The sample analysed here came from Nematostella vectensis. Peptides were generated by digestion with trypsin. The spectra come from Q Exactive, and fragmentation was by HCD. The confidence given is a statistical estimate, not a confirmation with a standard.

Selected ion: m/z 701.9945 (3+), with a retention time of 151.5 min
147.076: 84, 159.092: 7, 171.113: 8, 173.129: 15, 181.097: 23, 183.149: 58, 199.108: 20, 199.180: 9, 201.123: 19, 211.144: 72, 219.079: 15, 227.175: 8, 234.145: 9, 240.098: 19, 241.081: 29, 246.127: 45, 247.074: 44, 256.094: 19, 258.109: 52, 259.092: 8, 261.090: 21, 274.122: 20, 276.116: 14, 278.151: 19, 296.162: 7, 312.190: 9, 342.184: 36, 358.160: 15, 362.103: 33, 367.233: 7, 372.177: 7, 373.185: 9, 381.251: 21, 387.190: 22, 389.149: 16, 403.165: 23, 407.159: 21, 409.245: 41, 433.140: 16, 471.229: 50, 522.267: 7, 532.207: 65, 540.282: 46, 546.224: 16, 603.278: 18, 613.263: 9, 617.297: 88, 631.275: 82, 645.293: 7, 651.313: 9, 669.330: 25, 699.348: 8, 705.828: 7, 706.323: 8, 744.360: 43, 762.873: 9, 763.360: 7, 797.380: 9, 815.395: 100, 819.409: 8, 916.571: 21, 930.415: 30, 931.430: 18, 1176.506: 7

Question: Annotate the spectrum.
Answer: 815.395 [b7+], 617.297 [y5+], 147.076 [y1+], 631.275 [b5+], 211.144 [internal IP], 532.207 [b4+], 183.149 [internal IP-CO], 258.109 [y2-H2O+], 471.229 [internal PIME], 540.282 [internal PTPIM], 246.127 [a2+], 247.074 [internal DM], 744.360 [b6+], 409.245 [internal IPTP], 342.184 [internal PIM], 362.103 [internal DMD], 930.415 [b8+], 669.330 [internal PTPIME], 403.165 [b3+], 181.097 [internal PT-H2O], 261.090 [internal ME], 407.159 [y3+], 274.122 [b2+], 199.108 [internal PT], 278.151 [internal PTP-H2O], 603.278 [a5+], 433.140 [internal ADMD], 389.149 [y3-H2O+], 219.079 [internal DM-CO], 358.160 [internal EEV], 276.116 [y2+], 613.263 [b5-H2O+], 312.190 [internal IPT], 797.380 [b7-H2O+], 259.092 [y2-NH3+], 171.113 [internal PT-CO], 296.162 [internal PTP], 372.177 [internal IEE]

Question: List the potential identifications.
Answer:
* C[Carbamidomethyl]IEEVLADMDIPTPIMEQ (prob. 0.99)

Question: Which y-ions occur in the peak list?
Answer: y1, y2, y3 and y5.

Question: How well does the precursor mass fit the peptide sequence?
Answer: The calculated value is m/z 701.9931, and the resulting error is +2.0 ppm.

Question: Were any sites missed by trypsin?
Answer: It has none.

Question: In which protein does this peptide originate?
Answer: Alanine--glyoxylate aminotransferase (NEMVEDRAFT_v1g170730, A7SHM7), residues 406 to 423.